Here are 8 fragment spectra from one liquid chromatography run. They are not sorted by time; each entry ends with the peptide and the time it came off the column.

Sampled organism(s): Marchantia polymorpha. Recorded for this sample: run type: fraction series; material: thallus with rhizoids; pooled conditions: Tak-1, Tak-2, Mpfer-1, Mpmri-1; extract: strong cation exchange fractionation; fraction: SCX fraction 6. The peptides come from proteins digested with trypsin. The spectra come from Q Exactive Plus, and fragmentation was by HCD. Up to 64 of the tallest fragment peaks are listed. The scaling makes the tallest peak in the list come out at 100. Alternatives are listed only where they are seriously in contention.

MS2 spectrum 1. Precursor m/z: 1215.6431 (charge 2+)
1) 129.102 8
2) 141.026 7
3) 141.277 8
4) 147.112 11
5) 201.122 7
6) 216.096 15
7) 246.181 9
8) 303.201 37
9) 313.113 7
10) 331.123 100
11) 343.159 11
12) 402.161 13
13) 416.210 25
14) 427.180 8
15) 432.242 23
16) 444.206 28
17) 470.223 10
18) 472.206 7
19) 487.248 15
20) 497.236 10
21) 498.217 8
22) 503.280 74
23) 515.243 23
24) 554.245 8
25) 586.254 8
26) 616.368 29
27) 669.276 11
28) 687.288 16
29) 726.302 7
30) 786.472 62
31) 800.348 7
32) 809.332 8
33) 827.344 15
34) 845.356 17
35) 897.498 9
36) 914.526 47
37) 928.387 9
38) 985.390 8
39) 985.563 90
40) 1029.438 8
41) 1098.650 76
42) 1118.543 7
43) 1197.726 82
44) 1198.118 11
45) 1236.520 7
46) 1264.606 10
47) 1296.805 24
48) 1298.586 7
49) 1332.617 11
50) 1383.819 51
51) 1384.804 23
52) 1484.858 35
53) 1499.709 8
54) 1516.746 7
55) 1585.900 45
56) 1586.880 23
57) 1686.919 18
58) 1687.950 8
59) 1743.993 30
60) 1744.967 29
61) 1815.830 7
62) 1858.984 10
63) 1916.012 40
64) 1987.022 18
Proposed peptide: TNDLAGDGTTTSVVLAQGLIAEGVK
Confidence in the match: confident
Also possible: none in contention
Peak identities:
1) 129.102 8 (y1-18)
2) 141.026 7 (?)
3) 141.277 8 (?)
4) 147.112 11 (y1)
5) 201.122 7 (?)
6) 216.096 15 (b2)
7) 246.181 9 (y2)
8) 303.201 37 (y3)
9) 313.113 7 (b3-18)
10) 331.123 100 (b3)
11) 343.159 11 (NDL internal)
12) 402.161 13 (?)
13) 416.210 25 (a4)
14) 427.180 8 (b4-17)
15) 432.242 23 (y4)
16) 444.206 28 (b4)
17) 470.223 10 (?)
18) 472.206 7 (?)
19) 487.248 15 (a5)
20) 497.236 10 (b5-18)
21) 498.217 8 (b5-17)
22) 503.280 74 (y5)
23) 515.243 23 (b5)
24) 554.245 8 (?)
25) 586.254 8 (?)
26) 616.368 29 (y6)
27) 669.276 11 (b7-18)
28) 687.288 16 (b7)
29) 726.302 7 (b8-18)
30) 786.472 62 (y8)
31) 800.348 7 (?)
32) 809.332 8 (?)
33) 827.344 15 (b9-18)
34) 845.356 17 (b9)
35) 897.498 9 (y9-17)
36) 914.526 47 (y9)
37) 928.387 9 (b10-18)
38) 985.390 8 (?)
39) 985.563 90 (y10)
40) 1029.438 8 (b11-18)
41) 1098.650 76 (y11)
42) 1118.543 7 (?)
43) 1197.726 82 (y12)
44) 1198.118 11 (?)
45) 1236.520 7 (?)
46) 1264.606 10 (?)
47) 1296.805 24 (y13)
48) 1298.586 7 (?)
49) 1332.617 11 (b14)
50) 1383.819 51 (y14)
51) 1384.804 23 (?)
52) 1484.858 35 (y15)
53) 1499.709 8 (b16-17)
54) 1516.746 7 (b16)
55) 1585.900 45 (y16)
56) 1586.880 23 (?)
57) 1686.919 18 (?)
58) 1687.950 8 (?)
59) 1743.993 30 (y18)
60) 1744.967 29 (?)
61) 1815.830 7 (?)
62) 1858.984 10 (y19)
63) 1916.012 40 (y20)
64) 1987.022 18 (?)
Elution time: 90.0 minutes

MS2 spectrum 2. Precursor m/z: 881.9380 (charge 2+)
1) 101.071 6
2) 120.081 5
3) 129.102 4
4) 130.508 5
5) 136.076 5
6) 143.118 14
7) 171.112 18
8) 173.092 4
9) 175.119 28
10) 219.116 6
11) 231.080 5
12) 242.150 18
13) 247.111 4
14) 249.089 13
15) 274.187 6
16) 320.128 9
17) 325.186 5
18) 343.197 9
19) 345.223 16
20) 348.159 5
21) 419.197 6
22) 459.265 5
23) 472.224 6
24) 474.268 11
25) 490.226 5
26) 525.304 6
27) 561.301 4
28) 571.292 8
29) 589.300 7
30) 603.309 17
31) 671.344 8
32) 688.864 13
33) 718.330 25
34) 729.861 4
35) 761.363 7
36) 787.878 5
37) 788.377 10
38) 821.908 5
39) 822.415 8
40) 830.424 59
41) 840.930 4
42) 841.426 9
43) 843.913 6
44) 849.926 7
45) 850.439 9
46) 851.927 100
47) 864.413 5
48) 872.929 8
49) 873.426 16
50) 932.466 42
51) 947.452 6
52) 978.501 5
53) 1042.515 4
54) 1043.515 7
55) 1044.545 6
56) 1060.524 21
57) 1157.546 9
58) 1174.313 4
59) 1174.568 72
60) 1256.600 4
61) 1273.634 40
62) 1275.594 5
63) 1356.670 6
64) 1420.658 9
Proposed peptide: GIATM(+15.99)VNQTLDEEAVR
Confidence in the match: confident
Also possible: none in contention
Peak identities:
1) 101.071 6 (imm(Q))
2) 120.081 5 (?)
3) 129.102 4 (?)
4) 130.508 5 (?)
5) 136.076 5 (?)
6) 143.118 14 (a2)
7) 171.112 18 (b2)
8) 173.092 4 (AT internal)
9) 175.119 28 (y1)
10) 219.116 6 (M(+15.99)V-28 internal)
11) 231.080 5 (TM(+15.99)-18 internal)
12) 242.150 18 (b3)
13) 247.111 4 (M(+15.99)V internal)
14) 249.089 13 (TM(+15.99) internal)
15) 274.187 6 (y2)
16) 320.128 9 (ATM(+15.99) internal)
17) 325.186 5 (b4-18)
18) 343.197 9 (b4)
19) 345.223 16 (y3)
20) 348.159 5 (TM(+15.99)V internal)
21) 419.197 6 (ATM(+15.99)V internal)
22) 459.265 5 (?)
23) 472.224 6 (b5-18)
24) 474.268 11 (y4)
25) 490.226 5 (?)
26) 525.304 6 (b6-64)
27) 561.301 4 (a6)
28) 571.292 8 (b6-18)
29) 589.300 7 (b6)
30) 603.309 17 (y5)
31) 671.344 8 (?)
32) 688.864 13 (?)
33) 718.330 25 (y6)
34) 729.861 4 (?)
35) 761.363 7 (y13^2+)
36) 787.878 5 (y14-18^2+)
37) 788.377 10 (?)
38) 821.908 5 (?)
39) 822.415 8 (?)
40) 830.424 59 (?)
41) 840.930 4 (?)
42) 841.426 9 (?)
43) 843.913 6 (?)
44) 849.926 7 (?)
45) 850.439 9 (?)
46) 851.927 100 (?)
47) 864.413 5 (?)
48) 872.929 8 (precursor-18^2+)
49) 873.426 16 (precursor-17^2+)
50) 932.466 42 (?)
51) 947.452 6 (?)
52) 978.501 5 (?)
53) 1042.515 4 (y9-18)
54) 1043.515 7 (?)
55) 1044.545 6 (?)
56) 1060.524 21 (y9)
57) 1157.546 9 (y10-17)
58) 1174.313 4 (?)
59) 1174.568 72 (y10)
60) 1256.600 4 (y11-17)
61) 1273.634 40 (y11)
62) 1275.594 5 (?)
63) 1356.670 6 (y12-64)
64) 1420.658 9 (y12)
Elution time: 72.6 minutes

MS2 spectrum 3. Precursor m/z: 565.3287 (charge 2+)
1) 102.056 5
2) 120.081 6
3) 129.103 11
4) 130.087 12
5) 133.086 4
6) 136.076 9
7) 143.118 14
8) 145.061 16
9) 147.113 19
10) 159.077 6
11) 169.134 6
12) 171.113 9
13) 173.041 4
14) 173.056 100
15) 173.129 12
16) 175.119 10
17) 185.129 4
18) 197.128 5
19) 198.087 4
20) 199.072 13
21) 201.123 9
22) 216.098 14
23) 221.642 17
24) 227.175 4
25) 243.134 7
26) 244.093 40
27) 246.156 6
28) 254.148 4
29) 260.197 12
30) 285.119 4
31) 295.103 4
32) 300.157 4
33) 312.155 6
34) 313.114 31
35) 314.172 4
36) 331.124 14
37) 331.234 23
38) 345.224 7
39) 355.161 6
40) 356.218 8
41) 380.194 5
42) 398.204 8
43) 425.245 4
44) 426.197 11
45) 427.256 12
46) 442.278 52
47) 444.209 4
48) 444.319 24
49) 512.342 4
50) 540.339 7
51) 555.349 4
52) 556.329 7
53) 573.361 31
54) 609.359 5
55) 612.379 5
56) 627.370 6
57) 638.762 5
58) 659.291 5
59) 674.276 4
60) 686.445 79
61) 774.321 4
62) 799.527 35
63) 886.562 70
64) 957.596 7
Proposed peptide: DGASLLEIALK
Confidence in the match: confident
Also possible: none in contention
Peak identities:
1) 102.056 5 (imm(E))
2) 120.081 6 (?)
3) 129.103 11 (y1-18)
4) 130.087 12 (y1-17)
5) 133.086 4 (?)
6) 136.076 9 (?)
7) 143.118 14 (?)
8) 145.061 16 (a2)
9) 147.113 19 (y1)
10) 159.077 6 (AS internal)
11) 169.134 6 (?)
12) 171.113 9 (?)
13) 173.041 4 (?)
14) 173.056 100 (b2)
15) 173.129 12 (SL-28 internal)
16) 175.119 10 (?)
17) 185.129 4 (IA internal)
18) 197.128 5 (?)
19) 198.087 4 (?)
20) 199.072 13 (?)
21) 201.123 9 (SL internal)
22) 216.098 14 (a3)
23) 221.642 17 (?)
24) 227.175 4 (LL internal)
25) 243.134 7 (LE internal)
26) 244.093 40 (b3)
27) 246.156 6 (?)
28) 254.148 4 (?)
29) 260.197 12 (y2)
30) 285.119 4 (?)
31) 295.103 4 (?)
32) 300.157 4 (?)
33) 312.155 6 (?)
34) 313.114 31 (b4-18)
35) 314.172 4 (EIA internal)
36) 331.124 14 (b4)
37) 331.234 23 (y3)
38) 345.224 7 (?)
39) 355.161 6 (?)
40) 356.218 8 (LLE internal)
41) 380.194 5 (?)
42) 398.204 8 (?)
43) 425.245 4 (?)
44) 426.197 11 (b5-18)
45) 427.256 12 (LEIA internal)
46) 442.278 52 (?)
47) 444.209 4 (b5)
48) 444.319 24 (y4)
49) 512.342 4 (?)
50) 540.339 7 (?)
51) 555.349 4 (y5-18)
52) 556.329 7 (?)
53) 573.361 31 (y5)
54) 609.359 5 (?)
55) 612.379 5 (?)
56) 627.370 6 (?)
57) 638.762 5 (?)
58) 659.291 5 (?)
59) 674.276 4 (?)
60) 686.445 79 (y6)
61) 774.321 4 (?)
62) 799.527 35 (y7)
63) 886.562 70 (y8)
64) 957.596 7 (y9)
Elution time: 88.4 minutes

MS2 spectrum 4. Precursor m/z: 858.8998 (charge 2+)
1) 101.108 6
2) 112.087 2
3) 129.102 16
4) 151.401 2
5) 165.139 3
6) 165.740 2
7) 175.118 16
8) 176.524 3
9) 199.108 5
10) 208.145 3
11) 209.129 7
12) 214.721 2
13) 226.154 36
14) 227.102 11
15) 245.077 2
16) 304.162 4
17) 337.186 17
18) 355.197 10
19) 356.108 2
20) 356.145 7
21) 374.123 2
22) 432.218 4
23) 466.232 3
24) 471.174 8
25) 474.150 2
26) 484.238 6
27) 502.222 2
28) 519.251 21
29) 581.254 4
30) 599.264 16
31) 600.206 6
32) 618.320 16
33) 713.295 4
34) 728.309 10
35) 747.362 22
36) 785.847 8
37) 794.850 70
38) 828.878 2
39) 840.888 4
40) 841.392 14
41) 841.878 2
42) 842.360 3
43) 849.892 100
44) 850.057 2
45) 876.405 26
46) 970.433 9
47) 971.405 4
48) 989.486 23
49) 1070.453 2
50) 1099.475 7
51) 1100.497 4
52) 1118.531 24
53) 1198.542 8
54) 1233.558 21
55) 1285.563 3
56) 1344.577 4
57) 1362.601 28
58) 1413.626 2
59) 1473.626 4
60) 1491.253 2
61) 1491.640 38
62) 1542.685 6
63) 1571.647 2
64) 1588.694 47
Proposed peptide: KPEEDELEEVSQER
Confidence in the match: confident
Also possible: none in contention
Peak identities:
1) 101.108 6 (a1)
2) 112.087 2 (imm(R-17))
3) 129.102 16 (?)
4) 151.401 2 (?)
5) 165.139 3 (?)
6) 165.740 2 (?)
7) 175.118 16 (y1)
8) 176.524 3 (?)
9) 199.108 5 (PE-28 internal)
10) 208.145 3 (b2-18)
11) 209.129 7 (b2-17)
12) 214.721 2 (?)
13) 226.154 36 (b2)
14) 227.102 11 (PE internal)
15) 245.077 2 (ED internal)
16) 304.162 4 (y2)
17) 337.186 17 (b3-18)
18) 355.197 10 (b3)
19) 356.108 2 (?)
20) 356.145 7 (PEE internal)
21) 374.123 2 (?)
22) 432.218 4 (y3)
23) 466.232 3 (b4-18)
24) 471.174 8 (PEED internal)
25) 474.150 2 (?)
26) 484.238 6 (b4)
27) 502.222 2 (y4-17)
28) 519.251 21 (y4)
29) 581.254 4 (b5-18)
30) 599.264 16 (b5)
31) 600.206 6 (?)
32) 618.320 16 (y5)
33) 713.295 4 (PEEDEL internal)
34) 728.309 10 (b6)
35) 747.362 22 (y6)
36) 785.847 8 (y13-18^2+)
37) 794.850 70 (y13^2+)
38) 828.878 2 (?)
39) 840.888 4 (?)
40) 841.392 14 (b7)
41) 841.878 2 (?)
42) 842.360 3 (?)
43) 849.892 100 (precursor-18^2+)
44) 850.057 2 (?)
45) 876.405 26 (y7)
46) 970.433 9 (b8)
47) 971.405 4 (?)
48) 989.486 23 (y8)
49) 1070.453 2 (?)
50) 1099.475 7 (b9)
51) 1100.497 4 (?)
52) 1118.531 24 (y9)
53) 1198.542 8 (b10)
54) 1233.558 21 (y10)
55) 1285.563 3 (b11)
56) 1344.577 4 (y11-18)
57) 1362.601 28 (y11)
58) 1413.626 2 (b12)
59) 1473.626 4 (y12-18)
60) 1491.253 2 (?)
61) 1491.640 38 (y12)
62) 1542.685 6 (b13)
63) 1571.647 2 (?)
64) 1588.694 47 (y13)
Elution time: 48.0 minutes

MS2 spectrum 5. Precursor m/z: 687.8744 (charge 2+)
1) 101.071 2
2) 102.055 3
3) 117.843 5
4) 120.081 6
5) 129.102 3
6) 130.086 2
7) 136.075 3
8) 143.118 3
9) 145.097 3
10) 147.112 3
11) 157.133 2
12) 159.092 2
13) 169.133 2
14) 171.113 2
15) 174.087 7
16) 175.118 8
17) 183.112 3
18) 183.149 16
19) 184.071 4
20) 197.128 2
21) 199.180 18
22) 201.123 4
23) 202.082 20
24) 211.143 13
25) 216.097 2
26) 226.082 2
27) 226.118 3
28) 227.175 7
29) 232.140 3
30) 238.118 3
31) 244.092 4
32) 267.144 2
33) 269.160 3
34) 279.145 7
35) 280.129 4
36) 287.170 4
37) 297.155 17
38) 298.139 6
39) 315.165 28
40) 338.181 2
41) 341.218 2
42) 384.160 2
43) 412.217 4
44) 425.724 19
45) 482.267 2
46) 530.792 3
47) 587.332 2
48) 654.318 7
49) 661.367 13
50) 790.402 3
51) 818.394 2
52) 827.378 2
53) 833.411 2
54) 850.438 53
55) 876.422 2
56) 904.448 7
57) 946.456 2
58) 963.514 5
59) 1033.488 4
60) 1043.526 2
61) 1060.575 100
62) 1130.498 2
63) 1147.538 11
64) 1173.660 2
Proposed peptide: NSLPLPVYQSTR
Confidence in the match: confident
Also possible: none in contention
Peak identities:
1) 101.071 2 (imm(Q))
2) 102.055 3 (?)
3) 117.843 5 (?)
4) 120.081 6 (?)
5) 129.102 3 (?)
6) 130.086 2 (?)
7) 136.075 3 (imm(Y))
8) 143.118 3 (?)
9) 145.097 3 (?)
10) 147.112 3 (?)
11) 157.133 2 (?)
12) 159.092 2 (?)
13) 169.133 2 (PV-28 internal)
14) 171.113 2 (?)
15) 174.087 7 (a2)
16) 175.118 8 (y1)
17) 183.112 3 (SL-18 internal)
18) 183.149 16 (LP-28 internal)
19) 184.071 4 (b2-18)
20) 197.128 2 (PV internal)
21) 199.180 18 (?)
22) 201.123 4 (SL internal)
23) 202.082 20 (b2)
24) 211.143 13 (LP internal)
25) 216.097 2 (QS internal)
26) 226.082 2 (?)
27) 226.118 3 (?)
28) 227.175 7 (?)
29) 232.140 3 (?)
30) 238.118 3 (?)
31) 244.092 4 (?)
32) 267.144 2 (?)
33) 269.160 3 (?)
34) 279.145 7 (?)
35) 280.129 4 (?)
36) 287.170 4 (a3)
37) 297.155 17 (b3-18)
38) 298.139 6 (b3-17)
39) 315.165 28 (b3)
40) 338.181 2 (?)
41) 341.218 2 (?)
42) 384.160 2 (?)
43) 412.217 4 (b4)
44) 425.724 19 (y7^2+)
45) 482.267 2 (y8^2+)
46) 530.792 3 (y9^2+)
47) 587.332 2 (y10^2+)
48) 654.318 7 (y5)
49) 661.367 13 (?)
50) 790.402 3 (?)
51) 818.394 2 (?)
52) 827.378 2 (?)
53) 833.411 2 (y7-17)
54) 850.438 53 (y7)
55) 876.422 2 (?)
56) 904.448 7 (?)
57) 946.456 2 (?)
58) 963.514 5 (y8)
59) 1033.488 4 (?)
60) 1043.526 2 (?)
61) 1060.575 100 (y9)
62) 1130.498 2 (?)
63) 1147.538 11 (?)
64) 1173.660 2 (y10)
Elution time: 72.4 minutes

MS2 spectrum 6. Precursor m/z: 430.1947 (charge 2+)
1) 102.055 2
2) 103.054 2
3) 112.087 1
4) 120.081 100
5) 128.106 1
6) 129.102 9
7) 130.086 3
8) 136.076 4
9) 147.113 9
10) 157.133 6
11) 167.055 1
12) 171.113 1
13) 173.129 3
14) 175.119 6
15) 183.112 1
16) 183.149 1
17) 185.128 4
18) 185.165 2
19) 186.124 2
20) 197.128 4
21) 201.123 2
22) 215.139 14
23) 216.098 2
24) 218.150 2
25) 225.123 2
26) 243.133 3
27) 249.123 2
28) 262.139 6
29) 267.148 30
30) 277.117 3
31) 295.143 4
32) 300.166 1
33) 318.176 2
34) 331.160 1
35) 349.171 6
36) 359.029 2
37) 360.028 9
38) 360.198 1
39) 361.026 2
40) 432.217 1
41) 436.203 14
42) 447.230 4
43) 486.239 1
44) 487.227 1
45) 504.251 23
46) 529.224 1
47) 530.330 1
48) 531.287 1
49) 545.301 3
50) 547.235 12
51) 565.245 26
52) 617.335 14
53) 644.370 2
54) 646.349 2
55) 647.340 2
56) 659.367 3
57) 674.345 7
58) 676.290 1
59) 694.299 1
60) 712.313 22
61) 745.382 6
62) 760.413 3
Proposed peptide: FFESSDK
Confidence in the match: confident
Also possible: none in contention
Peak identities:
1) 102.055 2 (imm(E))
2) 103.054 2 (?)
3) 112.087 1 (?)
4) 120.081 100 (imm(F))
5) 128.106 1 (?)
6) 129.102 9 (y1-18)
7) 130.086 3 (y1-17)
8) 136.076 4 (?)
9) 147.113 9 (y1)
10) 157.133 6 (?)
11) 167.055 1 (?)
12) 171.113 1 (?)
13) 173.129 3 (?)
14) 175.119 6 (?)
15) 183.112 1 (?)
16) 183.149 1 (?)
17) 185.128 4 (?)
18) 185.165 2 (?)
19) 186.124 2 (?)
20) 197.128 4 (?)
21) 201.123 2 (?)
22) 215.139 14 (?)
23) 216.098 2 (?)
24) 218.150 2 (?)
25) 225.123 2 (?)
26) 243.133 3 (?)
27) 249.123 2 (FE-28 internal)
28) 262.139 6 (y2)
29) 267.148 30 (a2)
30) 277.117 3 (FE internal)
31) 295.143 4 (b2)
32) 300.166 1 (?)
33) 318.176 2 (?)
34) 331.160 1 (y3-18)
35) 349.171 6 (y3)
36) 359.029 2 (?)
37) 360.028 9 (?)
38) 360.198 1 (?)
39) 361.026 2 (?)
40) 432.217 1 (?)
41) 436.203 14 (y4)
42) 447.230 4 (?)
43) 486.239 1 (?)
44) 487.227 1 (?)
45) 504.251 23 (?)
46) 529.224 1 (?)
47) 530.330 1 (?)
48) 531.287 1 (?)
49) 545.301 3 (?)
50) 547.235 12 (y5-18)
51) 565.245 26 (y5)
52) 617.335 14 (?)
53) 644.370 2 (?)
54) 646.349 2 (?)
55) 647.340 2 (?)
56) 659.367 3 (?)
57) 674.345 7 (?)
58) 676.290 1 (?)
59) 694.299 1 (y6-18)
60) 712.313 22 (y6)
61) 745.382 6 (?)
62) 760.413 3 (?)
Elution time: 26.1 minutes

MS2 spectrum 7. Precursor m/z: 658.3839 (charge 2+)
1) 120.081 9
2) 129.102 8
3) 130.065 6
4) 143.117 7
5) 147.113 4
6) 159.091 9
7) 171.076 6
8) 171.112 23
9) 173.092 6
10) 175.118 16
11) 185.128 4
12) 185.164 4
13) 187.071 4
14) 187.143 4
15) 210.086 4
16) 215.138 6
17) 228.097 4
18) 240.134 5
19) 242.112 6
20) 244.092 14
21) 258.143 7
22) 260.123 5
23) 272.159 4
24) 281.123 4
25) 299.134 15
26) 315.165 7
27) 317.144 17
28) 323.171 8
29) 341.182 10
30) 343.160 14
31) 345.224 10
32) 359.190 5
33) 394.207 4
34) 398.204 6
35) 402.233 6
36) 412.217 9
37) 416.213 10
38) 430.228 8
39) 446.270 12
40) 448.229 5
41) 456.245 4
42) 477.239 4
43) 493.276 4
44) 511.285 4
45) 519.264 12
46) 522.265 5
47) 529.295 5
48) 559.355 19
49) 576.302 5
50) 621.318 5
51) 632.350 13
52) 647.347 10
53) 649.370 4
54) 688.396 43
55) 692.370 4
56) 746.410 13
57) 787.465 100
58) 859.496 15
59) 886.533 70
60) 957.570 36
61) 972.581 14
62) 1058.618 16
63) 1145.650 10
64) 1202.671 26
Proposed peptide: IGSTAVVELTGLR
Confidence in the match: confident
Also possible: none in contention
Peak identities:
1) 120.081 9 (?)
2) 129.102 8 (?)
3) 130.065 6 (?)
4) 143.117 7 (a2)
5) 147.113 4 (?)
6) 159.091 9 (?)
7) 171.076 6 (?)
8) 171.112 23 (b2)
9) 173.092 6 (TA internal)
10) 175.118 16 (y1)
11) 185.128 4 (?)
12) 185.164 4 (?)
13) 187.071 4 (?)
14) 187.143 4 (LT-28 internal)
15) 210.086 4 (?)
16) 215.138 6 (LT internal)
17) 228.097 4 (?)
18) 240.134 5 (b3-18)
19) 242.112 6 (STA-18 internal)
20) 244.092 14 (?)
21) 258.143 7 (b3)
22) 260.123 5 (STA internal)
23) 272.159 4 (TAV internal)
24) 281.123 4 (?)
25) 299.134 15 (?)
26) 315.165 7 (?)
27) 317.144 17 (GSTA internal)
28) 323.171 8 (?)
29) 341.182 10 (b4-18)
30) 343.160 14 (?)
31) 345.224 10 (y3)
32) 359.190 5 (b4)
33) 394.207 4 (?)
34) 398.204 6 (?)
35) 402.233 6 (a5)
36) 412.217 9 (b5-18)
37) 416.213 10 (?)
38) 430.228 8 (b5)
39) 446.270 12 (y4)
40) 448.229 5 (?)
41) 456.245 4 (?)
42) 477.239 4 (?)
43) 493.276 4 (?)
44) 511.285 4 (b6-18)
45) 519.264 12 (?)
46) 522.265 5 (?)
47) 529.295 5 (b6)
48) 559.355 19 (y5)
49) 576.302 5 (?)
50) 621.318 5 (?)
51) 632.350 13 (?)
52) 647.347 10 (?)
53) 649.370 4 (precursor-18^2+)
54) 688.396 43 (y6)
55) 692.370 4 (?)
56) 746.410 13 (?)
57) 787.465 100 (y7)
58) 859.496 15 (?)
59) 886.533 70 (y8)
60) 957.570 36 (y9)
61) 972.581 14 (?)
62) 1058.618 16 (y10)
63) 1145.650 10 (y11)
64) 1202.671 26 (y12)
Elution time: 79.0 minutes

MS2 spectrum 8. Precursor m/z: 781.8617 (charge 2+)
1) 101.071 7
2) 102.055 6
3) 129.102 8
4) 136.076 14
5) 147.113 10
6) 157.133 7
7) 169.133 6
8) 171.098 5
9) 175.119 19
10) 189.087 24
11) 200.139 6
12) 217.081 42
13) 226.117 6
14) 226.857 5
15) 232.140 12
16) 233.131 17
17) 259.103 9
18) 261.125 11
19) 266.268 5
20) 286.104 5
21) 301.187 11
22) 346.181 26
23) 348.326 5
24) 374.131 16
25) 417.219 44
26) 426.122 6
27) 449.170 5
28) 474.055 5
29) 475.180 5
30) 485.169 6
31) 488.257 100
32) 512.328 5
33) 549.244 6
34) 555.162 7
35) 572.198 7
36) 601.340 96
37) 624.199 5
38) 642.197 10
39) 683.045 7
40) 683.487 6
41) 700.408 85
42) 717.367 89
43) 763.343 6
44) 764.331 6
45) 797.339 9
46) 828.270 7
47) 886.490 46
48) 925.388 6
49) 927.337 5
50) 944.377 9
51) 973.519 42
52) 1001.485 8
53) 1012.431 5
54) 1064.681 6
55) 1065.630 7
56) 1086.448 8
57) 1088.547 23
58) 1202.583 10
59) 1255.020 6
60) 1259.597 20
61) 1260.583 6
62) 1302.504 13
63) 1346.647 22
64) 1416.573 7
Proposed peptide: SESGNDSWVIAANGR
Confidence in the match: confident
Also possible: none in contention
Peak identities:
1) 101.071 7 (?)
2) 102.055 6 (imm(E))
3) 129.102 8 (?)
4) 136.076 14 (?)
5) 147.113 10 (?)
6) 157.133 7 (?)
7) 169.133 6 (?)
8) 171.098 5 (?)
9) 175.119 19 (y1)
10) 189.087 24 (a2)
11) 200.139 6 (?)
12) 217.081 42 (b2)
13) 226.117 6 (?)
14) 226.857 5 (?)
15) 232.140 12 (y2)
16) 233.131 17 (?)
17) 259.103 9 (SGN internal)
18) 261.125 11 (?)
19) 266.268 5 (?)
20) 286.104 5 (b3-18)
21) 301.187 11 (?)
22) 346.181 26 (y3)
23) 348.326 5 (?)
24) 374.131 16 (SGND internal)
25) 417.219 44 (y4)
26) 426.122 6 (?)
27) 449.170 5 (?)
28) 474.055 5 (?)
29) 475.180 5 (b5)
30) 485.169 6 (?)
31) 488.257 100 (y5)
32) 512.328 5 (?)
33) 549.244 6 (?)
34) 555.162 7 (?)
35) 572.198 7 (b6-18)
36) 601.340 96 (y6)
37) 624.199 5 (?)
38) 642.197 10 (?)
39) 683.045 7 (?)
40) 683.487 6 (?)
41) 700.408 85 (y7)
42) 717.367 89 (?)
43) 763.343 6 (?)
44) 764.331 6 (?)
45) 797.339 9 (?)
46) 828.270 7 (?)
47) 886.490 46 (y8)
48) 925.388 6 (?)
49) 927.337 5 (?)
50) 944.377 9 (b9-18)
51) 973.519 42 (y9)
52) 1001.485 8 (?)
53) 1012.431 5 (?)
54) 1064.681 6 (?)
55) 1065.630 7 (?)
56) 1086.448 8 (?)
57) 1088.547 23 (y10)
58) 1202.583 10 (y11)
59) 1255.020 6 (?)
60) 1259.597 20 (?)
61) 1260.583 6 (?)
62) 1302.504 13 (?)
63) 1346.647 22 (y13)
64) 1416.573 7 (?)
Elution time: 58.8 minutes